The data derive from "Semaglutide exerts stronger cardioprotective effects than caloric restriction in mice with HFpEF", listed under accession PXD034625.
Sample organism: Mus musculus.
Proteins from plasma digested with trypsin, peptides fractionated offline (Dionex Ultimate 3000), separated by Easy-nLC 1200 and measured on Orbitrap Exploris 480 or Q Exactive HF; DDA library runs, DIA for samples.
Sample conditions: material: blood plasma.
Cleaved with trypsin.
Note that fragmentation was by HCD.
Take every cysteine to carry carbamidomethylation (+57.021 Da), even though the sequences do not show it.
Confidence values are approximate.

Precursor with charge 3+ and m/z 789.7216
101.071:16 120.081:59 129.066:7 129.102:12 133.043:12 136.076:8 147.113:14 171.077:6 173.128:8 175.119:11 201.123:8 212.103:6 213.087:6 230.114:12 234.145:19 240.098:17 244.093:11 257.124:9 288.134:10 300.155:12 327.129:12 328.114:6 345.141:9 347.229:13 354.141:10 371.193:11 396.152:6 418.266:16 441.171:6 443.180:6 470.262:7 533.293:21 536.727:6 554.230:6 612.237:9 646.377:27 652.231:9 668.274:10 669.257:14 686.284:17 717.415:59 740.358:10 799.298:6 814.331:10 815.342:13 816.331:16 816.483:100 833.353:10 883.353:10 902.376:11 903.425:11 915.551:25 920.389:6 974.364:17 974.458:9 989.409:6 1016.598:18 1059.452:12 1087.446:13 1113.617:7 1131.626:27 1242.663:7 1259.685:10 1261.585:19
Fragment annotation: 147.113 -> y1 +K, 234.145 -> y2 +S, 347.229 -> y3 +L, 418.266 -> y4 +A, 533.293 -> y5 +D, 646.377 -> y6 +L, 717.415 -> y7 +A, 816.483 -> y8 +V, 915.551 -> y9 +V, 1016.598 -> y10 +T, 1131.626 -> y11 +D, 1259.685 -> y12 +Q, 257.124 -> b2 +QQ, 686.284 -> b7, 833.353 -> b8 +F, 920.389 -> b9 +S, 129.102 -> y1-H2O, 201.123 -> y4-NH3++, 1113.617 -> y11-H2O, 1242.663 -> y12-NH3, 240.098 -> b2-NH3, 354.141 -> b3-NH3, 441.171 -> b4-NH3, 554.230 -> b5-H2O, 612.237 -> b6-NH3, 668.274 -> b7-H2O, 669.257 -> b7-NH3, 815.342 -> b8-H2O, 816.331 -> b8-NH3, 902.376 -> b9-H2O, 989.409 -> b10-H2O, 101.071 -> a1, 212.103 -> internal TQ-H2O, 230.114 -> internal TQ, 244.093 -> internal QD, 300.155 -> internal ALD, 327.129 -> internal TQD-H2O, 345.141 -> internal TQD, 371.193 -> internal ALDA, 120.081 -> imm. F
Top candidate: QQNSNGGFSSTQDTVVALDALSK 99%
Modified residues: none
Bonds covered: 16 of 22
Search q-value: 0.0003
Observed mass: 2366.143 Da
Order taken from the database: N3-G7, S10-T11